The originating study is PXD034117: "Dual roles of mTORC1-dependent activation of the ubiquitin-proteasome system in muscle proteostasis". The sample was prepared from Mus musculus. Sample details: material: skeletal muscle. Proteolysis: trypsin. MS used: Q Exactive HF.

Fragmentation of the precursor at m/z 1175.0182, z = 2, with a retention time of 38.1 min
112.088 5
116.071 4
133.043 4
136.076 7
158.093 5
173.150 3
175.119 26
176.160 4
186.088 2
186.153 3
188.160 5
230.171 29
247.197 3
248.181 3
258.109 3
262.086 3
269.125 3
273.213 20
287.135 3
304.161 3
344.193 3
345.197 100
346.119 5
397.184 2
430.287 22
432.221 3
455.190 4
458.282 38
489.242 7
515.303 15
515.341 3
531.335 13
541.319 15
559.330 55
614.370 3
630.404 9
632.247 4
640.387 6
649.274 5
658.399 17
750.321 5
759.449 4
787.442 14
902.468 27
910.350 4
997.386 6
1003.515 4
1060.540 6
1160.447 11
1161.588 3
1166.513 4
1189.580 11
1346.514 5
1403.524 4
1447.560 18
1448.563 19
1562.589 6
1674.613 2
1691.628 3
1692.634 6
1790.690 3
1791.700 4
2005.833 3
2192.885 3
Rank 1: [TMT6plex]-DLTVEDTGEYSC[Carbamidomethyl]TC[Carbamidomethyl]GQER
How sure: confident, 99%
Elemental formula: C91[13C]4H150N25[15N]O39S2
Calculated monoisotopic mass: 2348.0099 Da
Mass error: +5.1 ppm
Matched intensity: 86%
Bond coverage: 17 of 17
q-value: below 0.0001
From protein: Obscurin (Obscn, A2AAJ9)
Residues: 4806-4823
Measured neutral mass: 2348.022 Da
Order taken from the database: none
Peak labels: 112.09 [imm R-NH3] | 133.04 [imm C(cam)] | 136.08 [imm Y] | 158.09 [y1-NH3] | 175.12 [y1] | 186.09 [internal-GQ] | 230.17 [cleaved tag] | 258.11 [internal-QE] | 262.09 [internal-C[Carbamidomethyl]T] | 287.14 [y2-NH3] | 304.16 [y2] | 345.20 [b1] | 346.12 [internal-C[Carbamidomethyl]GQ] | 430.29 [a2] | 432.22 [y3] | 458.28 [b2] | 489.24 [y4] | 531.34 [a3] | 541.32 [b3-H2O] | 559.33 [b3] | 630.40 [a4] | 632.25 [y5-NH3] | 640.39 [b4-H2O] | 649.27 [y5] | 658.40 [b4] | 750.32 [y6] | 759.45 [a5] | 787.44 [b5] | 902.47 [b6] | 910.35 [y7] | 997.39 [y8] | 1003.52 [b7] | 1060.54 [b8] | 1160.45 [y9] | 1161.59 [a9] | 1189.58 [b9] | 1346.51 [y11] | 1447.56 [y12] | 1448.56 [y12 isotope] | 1562.59 [y13] | 1674.61 [y14-NH3] | 1691.63 [y14] | 1692.63 [y14 isotope] | 1790.69 [y15] | 1791.70 [y15 isotope]